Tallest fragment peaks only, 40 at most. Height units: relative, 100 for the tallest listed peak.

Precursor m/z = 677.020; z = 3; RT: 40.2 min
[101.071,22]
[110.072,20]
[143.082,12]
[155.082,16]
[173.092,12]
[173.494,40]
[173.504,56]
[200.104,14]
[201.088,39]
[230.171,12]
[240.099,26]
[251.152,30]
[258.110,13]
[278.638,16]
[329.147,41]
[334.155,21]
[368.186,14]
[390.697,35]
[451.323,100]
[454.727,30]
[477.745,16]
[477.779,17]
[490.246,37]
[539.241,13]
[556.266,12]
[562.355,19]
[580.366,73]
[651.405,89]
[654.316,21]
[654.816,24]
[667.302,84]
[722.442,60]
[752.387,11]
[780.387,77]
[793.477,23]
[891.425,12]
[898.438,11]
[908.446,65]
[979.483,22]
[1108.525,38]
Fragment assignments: 451.323 = y1, 580.366 = y2, 651.405 = y3, 722.442 = y4, 793.477 = y5, 251.152 = b2, 539.241 = b4, 667.302 = b5, 334.155 = b5++, 780.387 = b6, 390.697 = b6++, 908.446 = b7, 454.727 = b7++, 979.483 = b8, 490.246 = b8++, 1108.525 = b9, 654.316 = b11++, 562.355 = y2-H2O, 891.425 = b7-NH3, 752.387 = a6, 143.082 = internal AA, 173.092 = internal AE-CO, 200.104 = internal QA, 201.088 = internal AE, 240.099 = internal EQ-H2O, 258.110 = internal EQ, 329.147 = internal QAE, 101.071 = imm(Q), 110.072 = imm(H), 654.816 = b11++ isotope
Interpretation: HLC[Carbamidomethyl]QQLQAEQAAAEK[TMTpro], high
Modifications: carbamidomethylation on C3 and a TMTpro tag on K15 | Source protein: Nuclear mitotic apparatus protein 1 (Numa1, E9Q7G0) | Location: 1361-1375

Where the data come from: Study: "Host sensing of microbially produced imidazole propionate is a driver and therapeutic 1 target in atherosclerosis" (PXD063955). Derived from Mus musculus. Proteins were proteolysed with trypsin. MS instrument: Orbitrap Fusion | fragmentation: HCD.